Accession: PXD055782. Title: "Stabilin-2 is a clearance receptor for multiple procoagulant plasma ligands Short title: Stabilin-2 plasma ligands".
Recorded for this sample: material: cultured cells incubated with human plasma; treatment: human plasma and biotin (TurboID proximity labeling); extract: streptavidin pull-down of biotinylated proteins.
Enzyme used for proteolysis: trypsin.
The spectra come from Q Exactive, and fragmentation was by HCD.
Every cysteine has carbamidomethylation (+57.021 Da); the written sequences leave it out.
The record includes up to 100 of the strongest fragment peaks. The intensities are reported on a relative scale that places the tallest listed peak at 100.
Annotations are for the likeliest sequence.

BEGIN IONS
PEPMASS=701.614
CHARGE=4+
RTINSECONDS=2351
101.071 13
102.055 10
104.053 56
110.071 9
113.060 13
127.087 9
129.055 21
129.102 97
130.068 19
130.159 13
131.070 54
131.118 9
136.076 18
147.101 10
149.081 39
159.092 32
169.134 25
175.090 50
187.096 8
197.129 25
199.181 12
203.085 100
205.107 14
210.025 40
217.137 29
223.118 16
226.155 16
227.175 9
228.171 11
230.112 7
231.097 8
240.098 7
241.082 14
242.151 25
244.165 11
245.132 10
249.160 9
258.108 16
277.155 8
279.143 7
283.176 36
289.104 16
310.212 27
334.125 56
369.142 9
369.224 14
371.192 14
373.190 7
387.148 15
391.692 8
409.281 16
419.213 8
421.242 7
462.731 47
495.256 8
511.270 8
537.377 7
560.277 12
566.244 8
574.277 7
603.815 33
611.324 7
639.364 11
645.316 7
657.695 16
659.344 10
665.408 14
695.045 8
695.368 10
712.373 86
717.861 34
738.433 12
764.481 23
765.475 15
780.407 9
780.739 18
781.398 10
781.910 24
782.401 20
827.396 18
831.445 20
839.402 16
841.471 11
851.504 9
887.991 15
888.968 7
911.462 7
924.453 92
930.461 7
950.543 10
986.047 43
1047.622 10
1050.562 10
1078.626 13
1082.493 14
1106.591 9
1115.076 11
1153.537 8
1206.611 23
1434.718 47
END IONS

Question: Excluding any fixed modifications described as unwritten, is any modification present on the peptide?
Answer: Yes, the peptide bears deamidation on N19.

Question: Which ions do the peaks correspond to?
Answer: 101.071 -> imm(Q) | 102.055 -> imm(E) | 104.053 -> imm(M) | 169.134 -> internal PV-CO | 175.090 -> a(2)+ | 197.129 -> internal PV | 203.085 -> b(2)+ | 217.137 -> internal ML-CO | 226.155 -> internal KP | 228.171 -> internal VK | 230.112 -> internal TQ | 240.098 -> internal QE-H2O | 242.151 -> internal LQ | 245.132 -> internal ML | 258.108 -> internal QE | 283.176 -> internal PGK | 310.212 -> internal PVI | 334.125 -> b(3)+ | 369.142 -> internal QEE-H2O | 369.224 -> y(3)+ | 371.192 -> internal LQE | 373.190 -> internal MLQ | 387.148 -> internal QEE | 409.281 -> internal PVIV | 462.731 -> y(8)++ | 495.256 -> internal PGKPN(+0.98) | 511.270 -> internal PMPGK | 537.377 -> internal PVIVK | 603.815 -> y(11)++ | 611.324 -> y(5)+ | 657.695 -> y(18)+++ | 712.373 -> y(6)+ | 717.861 -> y(13)++ | 781.910 -> y(14)++ | 827.396 -> y(7)+ | 831.445 -> y(15)++ | 887.991 -> y(16)++ | 924.453 -> y(8)+ | 986.047 -> y(18)++ | 1050.562 -> y(19)++ | 1115.076 -> y(20)++ | 1206.611 -> y(11)+ | 1434.718 -> y(13)+

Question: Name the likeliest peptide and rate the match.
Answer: MAMLQEEPVIVKPMPGKPN(+0.98)TQNPPR
Match confidence: 98%

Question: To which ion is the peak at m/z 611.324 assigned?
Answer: That peak, m/z 611.324, is y(5)+: the last 5 residues (QNPPR), charge 1+.

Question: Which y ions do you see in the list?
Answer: y3, y5, y6, y7, y8, y11, y13, y14, y15, y16, y18, y19 and y20.